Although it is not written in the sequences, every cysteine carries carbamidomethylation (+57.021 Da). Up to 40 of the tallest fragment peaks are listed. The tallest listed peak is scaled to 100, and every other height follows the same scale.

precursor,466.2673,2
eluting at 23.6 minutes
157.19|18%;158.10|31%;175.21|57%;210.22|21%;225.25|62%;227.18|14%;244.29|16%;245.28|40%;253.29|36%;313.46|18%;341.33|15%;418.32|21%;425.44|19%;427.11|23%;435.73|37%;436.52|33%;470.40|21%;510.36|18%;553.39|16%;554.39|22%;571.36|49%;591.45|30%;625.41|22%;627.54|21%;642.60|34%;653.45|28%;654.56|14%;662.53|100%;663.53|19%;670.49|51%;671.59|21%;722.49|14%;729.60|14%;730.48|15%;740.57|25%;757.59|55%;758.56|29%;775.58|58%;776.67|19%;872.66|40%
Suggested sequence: RLAETVSR (confidence 0.99)
PTMs: none | Formula: C38H70N14O13 | Calculated monoisotopic mass: 930.5247 Da | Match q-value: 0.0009 | Organism: Drosophila melanogaster | Neutral mass: 930.520 Da | Order not shown by the fragments: none
Peak identities: 157.19 [y1-H2O+] | 175.21 [y1+] | 244.29 [y2-H2O+] | 245.28 [y2-NH3+] | 253.29 [b2-NH3+] | 313.46 [a3+] | 341.33 [b3+] | 470.40 [b4+] | 553.39 [b5-H2O+] | 554.39 [b5-NH3+] | 571.36 [b5+] | 591.45 [y5+] | 653.45 [b6-NH3+] | 654.56 [b6-NH3+ isotope] | 662.53 [y6+] | 663.53 [y6+ isotope] | 670.49 [b6+] | 671.59 [b6+ isotope] | 740.57 [b7-NH3+] | 757.59 [b7+] | 775.58 [y7+] | 776.67 [y7+ isotope]

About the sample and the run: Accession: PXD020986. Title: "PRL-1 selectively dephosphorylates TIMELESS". Material from Drosophila melanogaster was analysed. Recorded for this sample: strain: S2; material: cells, immunoprecipitated gel band. Proteolytic enzyme: trypsin. MS2 spectra: CID, acquired on LTQ Orbitrap Elite. Fragments were measured at unit resolution, so match them within 0.5 m/z.